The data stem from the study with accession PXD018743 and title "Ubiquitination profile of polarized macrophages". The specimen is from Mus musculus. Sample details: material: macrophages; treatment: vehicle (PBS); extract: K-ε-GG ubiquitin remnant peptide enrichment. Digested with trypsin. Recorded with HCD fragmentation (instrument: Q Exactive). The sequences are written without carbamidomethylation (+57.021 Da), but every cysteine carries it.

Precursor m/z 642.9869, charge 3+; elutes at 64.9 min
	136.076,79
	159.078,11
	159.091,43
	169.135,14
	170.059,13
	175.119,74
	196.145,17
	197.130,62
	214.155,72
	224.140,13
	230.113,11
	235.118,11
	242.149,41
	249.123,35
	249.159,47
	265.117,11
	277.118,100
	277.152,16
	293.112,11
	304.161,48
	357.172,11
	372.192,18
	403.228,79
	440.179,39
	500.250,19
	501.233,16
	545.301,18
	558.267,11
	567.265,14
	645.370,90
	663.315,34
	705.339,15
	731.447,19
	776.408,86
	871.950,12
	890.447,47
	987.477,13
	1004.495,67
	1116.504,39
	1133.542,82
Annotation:
136.08  Imm-Y
175.12  y1
214.16  a2
224.14  b2-H2O
242.15  b2
249.12  internal FE-CO
249.16  internal YL-CO
265.12  internal EY-CO
277.12  internal FE
277.15  internal YL
293.11  internal EY
304.16  y2
372.19  b3-NH3
403.23  y3
440.18  internal FEY
500.25  b4-H2O
501.23  b4-NH3
558.27  y8-H2O²⁺
567.27  y8²⁺
645.37  y4
663.32  b5-H2O
705.34  y10²⁺
776.41  y5
890.45  y6
987.48  y7-NH3
1004.50  y7
1116.50  y8-NH3
1133.54  y8
ID: QLFEYLENNMK(+114.04)VER - 99%
Mods: a diglycine remnant of ubiquitin on K11; Calculated mass: 1925.9305 Da; Precursor mass error: +4.3 ppm; Explained intensity: 83%; Backbone bonds with an ion: 10 of 13; Protein match: Protein mono-ADP-ribosyltransferase PARP14 (Parp14, Q2EMV9); Location: 658-671; Precursor neutral mass: 1925.939 Da; Order taken from the database: Q1-L2, F3-E4, Y5-L6